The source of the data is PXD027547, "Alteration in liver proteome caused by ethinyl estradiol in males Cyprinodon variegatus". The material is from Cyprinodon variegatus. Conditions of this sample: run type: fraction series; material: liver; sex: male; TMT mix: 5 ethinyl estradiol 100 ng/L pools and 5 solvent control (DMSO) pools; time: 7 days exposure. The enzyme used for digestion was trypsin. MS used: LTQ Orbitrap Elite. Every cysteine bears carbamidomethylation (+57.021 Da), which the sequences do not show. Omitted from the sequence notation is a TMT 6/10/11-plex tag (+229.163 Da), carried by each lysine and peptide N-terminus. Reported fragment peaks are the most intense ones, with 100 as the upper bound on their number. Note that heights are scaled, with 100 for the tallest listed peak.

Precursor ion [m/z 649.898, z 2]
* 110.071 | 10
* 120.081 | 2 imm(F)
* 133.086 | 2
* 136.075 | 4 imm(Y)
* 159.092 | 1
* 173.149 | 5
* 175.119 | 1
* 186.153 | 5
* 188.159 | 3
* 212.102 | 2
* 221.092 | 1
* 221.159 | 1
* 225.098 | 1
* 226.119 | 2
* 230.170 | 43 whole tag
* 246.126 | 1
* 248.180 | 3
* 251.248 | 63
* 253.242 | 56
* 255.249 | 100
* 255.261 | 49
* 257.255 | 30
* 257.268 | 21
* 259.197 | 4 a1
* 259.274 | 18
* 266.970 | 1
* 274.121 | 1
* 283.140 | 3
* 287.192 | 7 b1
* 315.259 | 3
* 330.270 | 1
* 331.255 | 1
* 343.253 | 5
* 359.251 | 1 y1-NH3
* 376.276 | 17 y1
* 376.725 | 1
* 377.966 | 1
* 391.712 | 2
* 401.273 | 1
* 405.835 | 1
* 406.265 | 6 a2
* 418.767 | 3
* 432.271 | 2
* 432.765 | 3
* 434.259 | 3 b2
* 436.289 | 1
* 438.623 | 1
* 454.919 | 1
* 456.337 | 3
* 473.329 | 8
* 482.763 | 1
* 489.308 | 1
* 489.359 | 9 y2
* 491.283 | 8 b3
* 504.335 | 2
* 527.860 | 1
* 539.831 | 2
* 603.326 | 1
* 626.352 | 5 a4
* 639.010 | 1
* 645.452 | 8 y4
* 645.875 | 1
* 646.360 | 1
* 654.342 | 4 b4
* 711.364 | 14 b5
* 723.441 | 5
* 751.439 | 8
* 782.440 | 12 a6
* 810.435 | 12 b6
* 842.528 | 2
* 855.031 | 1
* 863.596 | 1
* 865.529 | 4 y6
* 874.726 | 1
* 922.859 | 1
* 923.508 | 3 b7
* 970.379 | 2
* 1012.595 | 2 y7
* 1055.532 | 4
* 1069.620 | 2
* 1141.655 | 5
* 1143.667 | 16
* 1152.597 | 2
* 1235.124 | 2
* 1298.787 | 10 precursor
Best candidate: GFGYGVLK (0.99)
PTMs: only the fixed ones | Calculated monoisotopic mass: 1297.7800 Da | Intensity explained: 27% | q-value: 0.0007 | Source protein: Non-selective voltage-gated ion channel VDAC3 (A0A3Q2EEF7) | Residues: 60-67 | Taxon: Cyprinodon variegatus